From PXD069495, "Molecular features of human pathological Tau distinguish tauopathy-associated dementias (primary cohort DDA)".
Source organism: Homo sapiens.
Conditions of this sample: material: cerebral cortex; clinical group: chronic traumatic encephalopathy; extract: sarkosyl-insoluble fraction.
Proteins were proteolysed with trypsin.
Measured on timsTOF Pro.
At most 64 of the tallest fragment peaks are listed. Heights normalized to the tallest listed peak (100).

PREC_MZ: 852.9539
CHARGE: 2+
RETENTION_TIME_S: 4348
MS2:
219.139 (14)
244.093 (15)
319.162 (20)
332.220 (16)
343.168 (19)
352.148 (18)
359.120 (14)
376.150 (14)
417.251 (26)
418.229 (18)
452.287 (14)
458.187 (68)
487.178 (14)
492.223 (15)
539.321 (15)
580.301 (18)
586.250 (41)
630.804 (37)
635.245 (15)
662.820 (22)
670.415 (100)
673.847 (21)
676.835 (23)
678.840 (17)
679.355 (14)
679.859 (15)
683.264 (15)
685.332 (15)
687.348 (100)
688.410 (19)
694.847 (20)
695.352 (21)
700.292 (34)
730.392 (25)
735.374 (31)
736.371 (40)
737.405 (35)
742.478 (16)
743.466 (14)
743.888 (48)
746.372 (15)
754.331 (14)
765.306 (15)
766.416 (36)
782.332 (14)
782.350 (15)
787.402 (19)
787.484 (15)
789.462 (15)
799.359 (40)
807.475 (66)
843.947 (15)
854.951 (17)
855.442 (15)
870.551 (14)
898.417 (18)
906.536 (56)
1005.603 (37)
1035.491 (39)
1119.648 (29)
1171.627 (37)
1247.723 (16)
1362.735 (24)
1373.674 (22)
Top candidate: VDQDQNVVHPQLLSL
Estimated confidence: 99%
Chemical formula: C74H121N21O25; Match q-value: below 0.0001; Taxon: Homo sapiens; Residues whose order the peaks leave open: V1-Q3, P10-Q11
Fragment annotation: 687.348 -> b12 2+, 670.415 -> y6, 458.187 -> b4, 807.475 -> y7, 906.536 -> y8, 743.888 -> b13 2+, 586.250 -> b5, 799.359 -> b7, 1035.491 -> b9, 1005.603 -> y9, 630.804 -> b11 2+, 700.292 -> b6, 735.374 -> b13-NH3 2+, 1119.648 -> y10, 1362.735 -> y12, 1373.674 -> b12, 787.402 -> b14 2+, 343.168 -> b3, 898.417 -> b8, 678.840 -> b12-NH3 2+, 332.220 -> y3, 1247.723 -> y11, 789.462 -> y7-H2O, 683.264 -> b6-NH3, 843.947 -> precursor-H2O 2+, 244.093 -> internal DQ, 539.321 -> internal PQLLS, 359.120 -> internal DQD, 487.178 -> internal DQDQ, 782.332 -> b7-NH3, 452.287 -> internal PQLL